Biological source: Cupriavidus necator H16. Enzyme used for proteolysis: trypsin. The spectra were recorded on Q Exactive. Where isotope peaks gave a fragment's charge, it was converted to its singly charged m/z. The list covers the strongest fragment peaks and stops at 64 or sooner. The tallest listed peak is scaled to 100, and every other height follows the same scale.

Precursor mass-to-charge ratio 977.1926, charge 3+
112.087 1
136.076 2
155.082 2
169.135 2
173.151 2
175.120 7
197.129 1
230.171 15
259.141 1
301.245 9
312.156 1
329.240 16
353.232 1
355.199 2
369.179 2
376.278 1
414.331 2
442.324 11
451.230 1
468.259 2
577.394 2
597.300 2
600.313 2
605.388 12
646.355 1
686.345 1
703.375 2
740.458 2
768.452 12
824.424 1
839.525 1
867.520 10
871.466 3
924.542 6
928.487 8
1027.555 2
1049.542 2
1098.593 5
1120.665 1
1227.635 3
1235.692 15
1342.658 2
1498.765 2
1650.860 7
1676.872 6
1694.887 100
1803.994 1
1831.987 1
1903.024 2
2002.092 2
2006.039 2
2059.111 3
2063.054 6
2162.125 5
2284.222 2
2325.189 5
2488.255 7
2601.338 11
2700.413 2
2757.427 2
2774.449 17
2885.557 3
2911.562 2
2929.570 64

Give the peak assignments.
175.120: y1 +R | 646.355: y6 | 703.375: y7 +G | 871.466: y9 +PA | 928.487: y10 +G | 1027.555: y11 +V | 1098.593: y12 +A | 1227.635: y13 +E | 1342.658: y14 +D | 1498.765: y15 +R | 1694.887: y17 +PV | 2006.039: y20 +PVD | 2063.054: y21 +G | 2162.125: y22 +V | 2325.189: y23 +Y | 2488.255: y24 +Y | 2601.338: y25 +I | 329.240: b1 +[TMT6plex]-V | 442.324: b2 +I | 605.388: b3 +Y | 768.452: b4 +Y | 867.520: b5 +V | 924.542: b6 +G | 1120.665: b8 +PV | 1235.692: b9 +D | 1831.987: b14 | 1903.024: b15 +A | 2002.092: b16 +V | 2059.111: b17 +G | 2284.222: b20 +PAG | 259.141: y2-NH3 | 686.345: y7-NH3 | 1676.872: y17-H2O | 301.245: a1 | 414.331: a2 | 577.394: a3 | 740.458: a4 | 839.525: a5 | 1803.994: a14 | 2929.570: parent | 155.082: internal GP | 169.135: internal PV-CO | 197.129: internal PV | 312.156: internal PVD | 353.232: internal PVR | 369.179: internal GPVD | 468.259: internal DPVR | 597.300: internal PVRDE | 112.087: immonium R-NH3 | 136.076: immonium Y | 230.171: intact tag

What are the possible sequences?
* [TMT6plex]-VIYYVGPVDPVRDEAVGPAGPTTATR: 99%

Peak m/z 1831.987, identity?
For m/z 1831.987, the assignment is b14: the first 14 residues (VIYYVGPVDPVRDE), charge 1+.

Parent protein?
Fumarate hydratase class I (fumA, Q0K8Q6), residues 372 to 397.

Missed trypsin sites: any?
Missed sites: 1, after R12.